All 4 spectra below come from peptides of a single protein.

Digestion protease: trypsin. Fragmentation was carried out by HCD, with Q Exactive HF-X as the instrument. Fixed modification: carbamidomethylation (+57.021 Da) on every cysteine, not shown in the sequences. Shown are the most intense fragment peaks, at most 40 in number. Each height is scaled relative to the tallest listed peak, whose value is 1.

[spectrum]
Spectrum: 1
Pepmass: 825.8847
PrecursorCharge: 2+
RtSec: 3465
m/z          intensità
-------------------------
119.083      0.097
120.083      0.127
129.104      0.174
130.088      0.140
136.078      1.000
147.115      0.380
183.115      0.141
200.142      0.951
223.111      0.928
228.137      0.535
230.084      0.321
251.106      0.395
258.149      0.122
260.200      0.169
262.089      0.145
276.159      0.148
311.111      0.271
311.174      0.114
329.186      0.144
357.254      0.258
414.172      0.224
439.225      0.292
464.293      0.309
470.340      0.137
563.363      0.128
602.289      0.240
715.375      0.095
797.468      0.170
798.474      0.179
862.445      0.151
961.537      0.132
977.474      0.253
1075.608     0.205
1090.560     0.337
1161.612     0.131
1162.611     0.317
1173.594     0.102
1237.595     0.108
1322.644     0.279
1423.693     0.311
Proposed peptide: SYYM(+15.99)LDFLYYEK
Conf.: confident
Peaks accounted for:
- imm F, 120.083
- y1-H2O, 129.104
- y1-NH3, 130.088
- imm Y, 136.078
- y1, 147.115
- a2, 223.111
- b2, 251.106
- y2-H2O, 258.149
- y2, 276.159
- YM(+15.99) internal, 311.111
- b3, 414.172
- y3, 439.225
- y4, 602.289
- y5, 715.375
- y6, 862.445
- y7, 977.474
- y8, 1090.560
- y9-CH4SO, 1173.594
- y9, 1237.595
Probably mixed in: NLTCSNYSFVGFLK/2 at m/z 825.42, with b2 228.137, y2 260.200, b3 329.186, y4 464.293, y5 563.363, y7 797.468, y10 1161.612

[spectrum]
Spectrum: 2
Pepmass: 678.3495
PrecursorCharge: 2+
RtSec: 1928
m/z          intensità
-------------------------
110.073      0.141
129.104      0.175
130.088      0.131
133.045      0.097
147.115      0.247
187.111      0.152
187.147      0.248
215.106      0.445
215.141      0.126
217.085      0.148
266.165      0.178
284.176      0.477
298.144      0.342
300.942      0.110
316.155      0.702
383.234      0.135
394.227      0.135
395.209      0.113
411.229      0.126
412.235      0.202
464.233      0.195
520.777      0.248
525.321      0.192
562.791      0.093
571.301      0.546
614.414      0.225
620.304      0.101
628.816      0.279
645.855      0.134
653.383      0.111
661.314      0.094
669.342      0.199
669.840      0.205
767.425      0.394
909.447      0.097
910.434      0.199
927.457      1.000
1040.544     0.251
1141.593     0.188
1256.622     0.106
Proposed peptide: VDTLCNQLQHK
Conf.: confident
Peaks accounted for:
- imm H, 110.073
- y1-H2O, 129.104
- y1-NH3, 130.088
- imm C(cam), 133.045
- y1, 147.115
- a2, 187.111
- TL-CO internal, 187.147
- b2, 215.106
- TL internal, 215.141
- DT internal, 217.085
- y2-H2O, 266.165
- y2, 284.176
- b3-H2O, 298.144
- b3, 316.155
- y3-H2O, 394.227
- y3-NH3, 395.209
- b4-H2O, 411.229
- y3, 412.235
- y7++, 464.233
- y8++, 520.777
- y4, 525.321
- y9-NH3++, 562.791
- y9++, 571.301
- y10-NH3++, 620.304
- y10++, 628.816
- y5, 653.383
- parent-H2O++, 669.342
- parent-NH3++, 669.840
- y6, 767.425
- y7-NH3, 910.434
- y7, 927.457
- y8, 1040.544
- y9, 1141.593
- y10, 1256.622

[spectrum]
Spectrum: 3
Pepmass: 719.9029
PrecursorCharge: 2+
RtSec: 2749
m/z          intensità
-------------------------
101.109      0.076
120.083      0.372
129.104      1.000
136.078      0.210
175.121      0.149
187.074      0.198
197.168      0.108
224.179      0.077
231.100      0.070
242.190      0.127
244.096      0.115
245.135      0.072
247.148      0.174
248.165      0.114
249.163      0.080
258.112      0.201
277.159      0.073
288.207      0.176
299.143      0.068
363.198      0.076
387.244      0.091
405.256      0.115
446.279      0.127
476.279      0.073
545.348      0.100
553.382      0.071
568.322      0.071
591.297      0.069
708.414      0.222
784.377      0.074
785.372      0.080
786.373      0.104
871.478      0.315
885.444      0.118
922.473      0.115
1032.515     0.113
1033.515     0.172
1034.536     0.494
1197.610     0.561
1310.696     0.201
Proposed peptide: KLYYYYVGITR
Conf.: confident
Peaks accounted for:
- a1, 101.109
- imm Y, 136.078
- y1, 175.121
- b2-H2O, 224.179
- b2, 242.190
- LY-CO internal, 249.163
- LY internal, 277.159
- b3-H2O, 387.244
- b3, 405.256
- y4, 446.279
- y5, 545.348
- b4, 568.322
- y6, 708.414
- y7, 871.478
- b8-NH3, 1033.515
- y8, 1034.536
- y9, 1197.610
- y10, 1310.696

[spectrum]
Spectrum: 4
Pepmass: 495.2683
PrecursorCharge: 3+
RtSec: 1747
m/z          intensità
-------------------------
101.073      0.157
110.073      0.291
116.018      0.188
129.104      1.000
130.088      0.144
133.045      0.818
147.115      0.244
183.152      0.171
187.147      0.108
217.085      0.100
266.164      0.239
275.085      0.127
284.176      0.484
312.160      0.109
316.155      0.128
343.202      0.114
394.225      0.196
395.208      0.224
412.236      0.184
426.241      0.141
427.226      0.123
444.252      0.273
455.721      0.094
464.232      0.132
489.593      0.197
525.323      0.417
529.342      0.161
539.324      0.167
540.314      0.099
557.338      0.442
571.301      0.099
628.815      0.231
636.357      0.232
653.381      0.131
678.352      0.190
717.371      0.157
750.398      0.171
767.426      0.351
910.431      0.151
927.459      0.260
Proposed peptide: KVDTLCNQLQHK
Conf.: confident
Peaks accounted for:
- imm Q, 101.073
- imm H, 110.073
- y1-H2O, 129.104
- y1-NH3, 130.088
- imm C(cam), 133.045
- y1, 147.115
- DT internal, 217.085
- y2-H2O, 266.164
- CN internal, 275.085
- y2, 284.176
- VDT internal, 316.155
- b3, 343.202
- y3-H2O, 394.225
- y3-NH3, 395.208
- y3, 412.236
- b4-H2O, 426.241
- b4-NH3, 427.226
- b4, 444.252
- y7-NH3++, 455.721
- y7++, 464.232
- parent-NH3+++, 489.593
- y4, 525.323
- a5, 529.342
- b5-H2O, 539.324
- b5-NH3, 540.314
- b5, 557.338
- y9++, 571.301
- y10++, 628.815
- y5-NH3, 636.357
- y5, 653.381
- y11++, 678.352
- b6, 717.371
- y6-NH3, 750.398
- y6, 767.426
- y7-NH3, 910.431
- y7, 927.459

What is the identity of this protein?
Helix-turn-helix transcriptional regulator (CKN69_05805, A0A2R8A313, Carnobacterium divergens).

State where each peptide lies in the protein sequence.
KVDTLCNQLQHK (77-88), VDTLCNQLQHK (78-88), KLYYYYVGITR (110-120), SYYMLDFLYYEK (231-242).

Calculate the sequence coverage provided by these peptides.
The coverage comes to 35 of 292 residues, or 12%.